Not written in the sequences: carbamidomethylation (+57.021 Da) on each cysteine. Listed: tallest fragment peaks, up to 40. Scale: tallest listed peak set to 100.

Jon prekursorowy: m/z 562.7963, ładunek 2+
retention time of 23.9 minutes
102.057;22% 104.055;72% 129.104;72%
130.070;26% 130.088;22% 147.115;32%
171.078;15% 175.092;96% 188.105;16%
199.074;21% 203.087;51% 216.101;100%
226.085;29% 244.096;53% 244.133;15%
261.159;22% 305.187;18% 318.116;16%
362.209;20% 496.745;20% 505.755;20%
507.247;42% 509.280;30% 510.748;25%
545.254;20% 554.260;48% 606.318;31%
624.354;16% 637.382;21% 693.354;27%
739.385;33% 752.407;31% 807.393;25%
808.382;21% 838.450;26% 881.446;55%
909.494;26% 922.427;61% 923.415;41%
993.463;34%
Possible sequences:
  NTAVDYKGTR - 90%
Mods: none
Elemental formula: C47H77N15O17
Bonds covered: 4 of 9
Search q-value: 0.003
Order not fixed by the main ion series: N1-T2, Y6-R10
Peak annotations: 188.105 = a2+, 199.074 = b2-NH3+, 216.101 = b2+, 624.354 = y5+, 739.385 = y6+, 838.450 = y7+, 909.494 = y8+
Probably co-isolated: MADNSVSDASK/2 at m/z 562.75, with 147.115 = y1+, 203.087 = b2+, 305.187 = y3+, 318.116 = b3+, 507.247 = y5+, 606.318 = y6+, 693.354 = y7+, 807.393 = y8+, 922.427 = y9+, 993.463 = y10+

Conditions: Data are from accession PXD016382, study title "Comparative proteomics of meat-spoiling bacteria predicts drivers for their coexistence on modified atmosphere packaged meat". Experimental condition: material: bacterial cells; medium: meat simulation medium; time: exponential growth phase. Cleavage enzyme: trypsin. Instrument: Q Exactive HF-X (fragmentation by HCD).